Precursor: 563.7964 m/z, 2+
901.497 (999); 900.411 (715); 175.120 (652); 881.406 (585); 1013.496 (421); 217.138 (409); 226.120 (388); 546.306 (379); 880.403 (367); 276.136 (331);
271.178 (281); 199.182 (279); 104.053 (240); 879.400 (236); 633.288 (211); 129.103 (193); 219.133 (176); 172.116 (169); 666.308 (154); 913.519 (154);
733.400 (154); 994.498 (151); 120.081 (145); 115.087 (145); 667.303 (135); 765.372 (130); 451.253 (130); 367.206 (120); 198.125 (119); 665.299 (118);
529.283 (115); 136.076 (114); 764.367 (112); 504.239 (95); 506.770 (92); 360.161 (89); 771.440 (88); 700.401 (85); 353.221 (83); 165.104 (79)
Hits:
1. LLD[Dehydrated]GLEEEAR - strong, 85%
Molecular formula: C48H79N13O18 | Calculated mass: 1125.5666 Da | Intensity explained: 25% | Backbone bonds with an ion: 5 of 9 | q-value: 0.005 | Protein match: Adenylosuccinate synthetase (purA, A0A8S0WE23) | Organism: Acididesulfobacillus acetoxydans
What each peak is:
| m/z | ion |
|---|---|
| 175.120 | y1 |
| 199.182 | a2 |
| 504.239 | y4 |
| 633.288 | y5 |
| 900.411 | y8 |
| 1013.496 | y9 |

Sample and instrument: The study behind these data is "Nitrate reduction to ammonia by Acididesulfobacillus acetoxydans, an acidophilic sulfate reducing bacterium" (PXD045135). In terms of species, the sample is from Acididesulfobacillus acetoxydans. Conditions of this sample: strain: DSM 29876; material: cells; medium: anoxic basal medium with glycerol and yeast extract; time: mid-exponential phase; treatment: nitrate as electron acceptor (20 mM nitrate). enzyme=trypsin. Note that the data were acquired on Orbitrap Exploris 480 with HCD fragmentation.